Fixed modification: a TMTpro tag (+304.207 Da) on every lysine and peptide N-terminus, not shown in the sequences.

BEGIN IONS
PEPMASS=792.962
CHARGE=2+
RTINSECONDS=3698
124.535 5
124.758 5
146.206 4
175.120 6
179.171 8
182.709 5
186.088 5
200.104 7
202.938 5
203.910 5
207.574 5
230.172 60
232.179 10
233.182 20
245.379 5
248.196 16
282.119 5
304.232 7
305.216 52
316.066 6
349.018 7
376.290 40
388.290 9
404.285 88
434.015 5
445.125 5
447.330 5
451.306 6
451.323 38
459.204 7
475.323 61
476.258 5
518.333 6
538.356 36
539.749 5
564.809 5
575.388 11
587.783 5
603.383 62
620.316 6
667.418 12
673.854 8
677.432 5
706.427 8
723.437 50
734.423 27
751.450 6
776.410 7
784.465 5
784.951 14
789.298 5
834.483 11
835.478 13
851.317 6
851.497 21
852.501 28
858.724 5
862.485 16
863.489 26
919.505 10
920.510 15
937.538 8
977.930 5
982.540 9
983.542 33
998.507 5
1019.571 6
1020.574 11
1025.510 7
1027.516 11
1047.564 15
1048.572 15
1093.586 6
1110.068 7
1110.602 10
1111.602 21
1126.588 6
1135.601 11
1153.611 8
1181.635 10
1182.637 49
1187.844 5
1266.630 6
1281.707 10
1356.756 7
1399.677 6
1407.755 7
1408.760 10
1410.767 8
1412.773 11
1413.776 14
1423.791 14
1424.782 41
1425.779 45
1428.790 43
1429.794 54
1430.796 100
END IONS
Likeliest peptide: VAQMQGQSK
Confidence in the match: confident
Calculated monoisotopic mass: 1583.8951 Da; Share of listed intensity explained: 38%; Bond coverage: 8 of 8; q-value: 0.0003; Protein: Cytochrome P450 7B1 (Cyp7b1, Q60991); Location: 252-260; Order not shown by the fragments: none
Peaks accounted for:
y1 451.323
y2 538.356
y4 723.437
y5 851.497
y6 982.540
y7 1110.602
y8 1181.635
b1 404.285
b2 475.323
b3 603.383
b4 734.423
b5 862.485
b6 919.505
b7 1047.564
a1 376.290
a2 447.330
a3 575.388
a4 706.427
a5 834.483
a7 1019.571
internal-AQMQ 459.204
intact tag 305.216
b7 M+1 1048.572

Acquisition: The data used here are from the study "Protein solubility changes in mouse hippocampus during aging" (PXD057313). The sample originates from Mus musculus. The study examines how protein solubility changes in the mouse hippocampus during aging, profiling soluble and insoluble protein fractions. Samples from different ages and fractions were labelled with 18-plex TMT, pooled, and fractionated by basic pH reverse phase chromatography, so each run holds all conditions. Sample conditions: run type: fraction series; material: hippocampus; fraction: 1. For digestion, trypsin was used. Acquisition details: instrument Orbitrap Exploris 480, fragmentation HCD.